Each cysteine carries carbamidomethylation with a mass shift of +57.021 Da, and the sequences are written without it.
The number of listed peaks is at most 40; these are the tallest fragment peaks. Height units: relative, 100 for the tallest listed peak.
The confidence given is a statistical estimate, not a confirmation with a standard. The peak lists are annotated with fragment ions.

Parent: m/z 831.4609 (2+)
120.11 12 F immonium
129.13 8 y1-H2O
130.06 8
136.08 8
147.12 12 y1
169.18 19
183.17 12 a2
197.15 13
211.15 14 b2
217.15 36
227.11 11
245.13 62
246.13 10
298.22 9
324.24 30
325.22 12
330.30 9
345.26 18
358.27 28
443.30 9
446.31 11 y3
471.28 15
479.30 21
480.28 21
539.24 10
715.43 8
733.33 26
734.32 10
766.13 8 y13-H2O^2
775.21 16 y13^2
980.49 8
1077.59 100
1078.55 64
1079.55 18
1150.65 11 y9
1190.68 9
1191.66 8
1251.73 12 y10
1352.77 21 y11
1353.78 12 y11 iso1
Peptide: IPVTTSDFLLEWLK (0.90)
Modified residues: none
Formula: C80H124N16O22
Theoretical neutral mass: 1660.9076 Da
Precursor mass error: -0.2 ppm
Intensity explained: 20%
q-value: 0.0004
Protein: Liprin-beta-1/2 coiled-coil domain-containing protein (A0A913Y3S5)
Species: Exaiptasia diaphana

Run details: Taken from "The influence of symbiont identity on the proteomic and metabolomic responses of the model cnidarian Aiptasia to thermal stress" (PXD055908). Derived from Exaiptasia diaphana. Sample details: material: host tissue fraction (symbionts removed). The peptides come from proteins digested with trypsin. Acquisition: HCD on Orbitrap Fusion Lumos. Expect fragment mass errors of up to 0.5 m/z.